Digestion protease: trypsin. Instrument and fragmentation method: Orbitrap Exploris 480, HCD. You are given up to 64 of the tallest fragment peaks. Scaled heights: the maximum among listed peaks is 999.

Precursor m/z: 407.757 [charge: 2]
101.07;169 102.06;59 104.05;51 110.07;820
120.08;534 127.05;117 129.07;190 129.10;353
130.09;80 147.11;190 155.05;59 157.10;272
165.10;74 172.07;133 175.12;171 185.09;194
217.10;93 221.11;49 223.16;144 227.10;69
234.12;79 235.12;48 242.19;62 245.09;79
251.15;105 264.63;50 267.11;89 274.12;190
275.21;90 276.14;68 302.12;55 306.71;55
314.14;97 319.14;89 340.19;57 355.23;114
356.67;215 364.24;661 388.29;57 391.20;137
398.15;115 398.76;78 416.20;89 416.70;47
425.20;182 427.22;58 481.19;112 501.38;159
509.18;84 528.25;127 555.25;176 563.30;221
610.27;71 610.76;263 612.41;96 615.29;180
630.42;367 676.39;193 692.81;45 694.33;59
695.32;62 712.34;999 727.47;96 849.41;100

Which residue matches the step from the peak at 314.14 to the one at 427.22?
For a gap of 113.08, the match is leucine or isoleucine (L/I), with residue mass 113.08.

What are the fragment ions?
147.11 = y(1) +K, 275.21 = y(2) +K, 388.29 = y(3) +L, 501.38 = y(4) +L, 630.42 = y(5) +E, 727.47 = y(6) +P, 364.24 = y(6)(2+), 185.09 = b(2) +SP, 314.14 = b(3) +E, 427.22 = b(4) +L, 129.10 = y(1)-18, 130.09 = y(1)-17, 612.41 = y(5)-18, 306.71 = y(5)-18(2+), 355.23 = y(6)-18(2+), 157.10 = a(2), 398.76 = precursor-18(2+), 340.19 = internal PEL, 102.06 = immonium E

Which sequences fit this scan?
  SPELLKK, 0.99